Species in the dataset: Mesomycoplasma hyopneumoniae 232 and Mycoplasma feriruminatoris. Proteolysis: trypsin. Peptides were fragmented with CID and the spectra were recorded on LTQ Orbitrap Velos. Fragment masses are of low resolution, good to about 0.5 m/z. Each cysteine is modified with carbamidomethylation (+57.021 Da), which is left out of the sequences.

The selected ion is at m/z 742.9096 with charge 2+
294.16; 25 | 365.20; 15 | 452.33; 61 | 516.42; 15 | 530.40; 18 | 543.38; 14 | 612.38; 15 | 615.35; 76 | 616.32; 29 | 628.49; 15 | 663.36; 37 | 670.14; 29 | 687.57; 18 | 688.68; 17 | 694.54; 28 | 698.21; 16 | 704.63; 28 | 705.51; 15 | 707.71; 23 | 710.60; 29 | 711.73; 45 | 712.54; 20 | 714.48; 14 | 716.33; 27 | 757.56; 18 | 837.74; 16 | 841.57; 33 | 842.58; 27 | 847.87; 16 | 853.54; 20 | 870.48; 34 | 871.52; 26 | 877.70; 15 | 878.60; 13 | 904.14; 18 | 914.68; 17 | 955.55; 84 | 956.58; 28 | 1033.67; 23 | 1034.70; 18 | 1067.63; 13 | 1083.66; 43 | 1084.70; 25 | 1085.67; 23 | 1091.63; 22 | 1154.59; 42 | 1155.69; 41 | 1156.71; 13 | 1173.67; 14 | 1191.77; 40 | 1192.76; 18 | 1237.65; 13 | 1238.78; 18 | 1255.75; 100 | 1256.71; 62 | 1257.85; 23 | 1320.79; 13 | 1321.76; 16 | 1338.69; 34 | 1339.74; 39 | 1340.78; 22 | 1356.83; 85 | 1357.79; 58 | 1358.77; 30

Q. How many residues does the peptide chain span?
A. The peptide is 13 residues long.

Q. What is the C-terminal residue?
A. Lysine [K].

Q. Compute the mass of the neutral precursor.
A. 1483.805 Da = 2 × (m/z − 1.00728).

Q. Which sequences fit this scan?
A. KTTAQNILYSAFK
Chance of being right: 99%

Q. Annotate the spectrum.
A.
* 294.16 = y2
* 365.20 = y3
* 452.33 = y4
* 615.35 = y5
* 841.57 = y7
* 955.55 = y8
* 1083.66 = y9
* 1154.59 = y10
* 1255.75 = y11
* 628.49 = y11^2+
* 1356.83 = y12
* 530.40 = b5
* 757.56 = b7
* 870.48 = b8
* 1033.67 = b9
* 1191.77 = b11
* 1338.69 = b12
* 1339.74 = y12-NH3
* 853.54 = b8-NH3
* 1173.67 = b11-H2O
* 1320.79 = b12-H2O
* 1321.76 = b12-NH3
* 670.14 = b12^2+ or y12-H2O^2+
* 616.32 = y5 M+1
* 956.58 = y8 M+1
* 1034.70 = b9 M+1
* 1084.70 = y9 M+1
* 1192.76 = b11 M+1
* 1256.71 = y11 M+1
* 1340.78 = y12-NH3 M+1
* 1357.79 = y12 M+1

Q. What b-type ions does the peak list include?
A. b5, b7, b8, b9, b11 and b12.

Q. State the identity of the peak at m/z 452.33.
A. The m/z 452.33 peak is y4, meaning the last 4 residues (SAFK), charge 1+.